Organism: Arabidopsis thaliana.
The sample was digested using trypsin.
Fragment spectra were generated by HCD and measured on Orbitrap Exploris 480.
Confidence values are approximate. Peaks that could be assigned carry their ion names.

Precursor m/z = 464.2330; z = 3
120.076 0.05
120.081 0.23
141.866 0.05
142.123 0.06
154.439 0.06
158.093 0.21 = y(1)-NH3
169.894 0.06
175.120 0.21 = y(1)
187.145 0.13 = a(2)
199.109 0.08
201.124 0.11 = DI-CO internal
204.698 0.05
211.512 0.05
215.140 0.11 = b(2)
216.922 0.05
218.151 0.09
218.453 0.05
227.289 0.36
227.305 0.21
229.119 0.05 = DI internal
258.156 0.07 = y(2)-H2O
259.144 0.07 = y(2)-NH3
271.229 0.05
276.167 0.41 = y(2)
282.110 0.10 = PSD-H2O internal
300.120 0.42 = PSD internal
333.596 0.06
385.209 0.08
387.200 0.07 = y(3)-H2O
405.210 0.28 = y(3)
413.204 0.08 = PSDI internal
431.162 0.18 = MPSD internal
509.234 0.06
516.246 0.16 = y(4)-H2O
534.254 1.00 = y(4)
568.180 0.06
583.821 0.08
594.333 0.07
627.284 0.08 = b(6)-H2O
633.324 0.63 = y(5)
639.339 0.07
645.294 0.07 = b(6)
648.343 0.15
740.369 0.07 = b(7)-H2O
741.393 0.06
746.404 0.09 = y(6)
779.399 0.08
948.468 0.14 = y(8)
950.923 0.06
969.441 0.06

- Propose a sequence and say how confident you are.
  LTMPSDIVEETR (0.99)

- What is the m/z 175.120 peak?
  m/z 175.120 is assigned as y(1), that is, the last residue (R), charge 1+.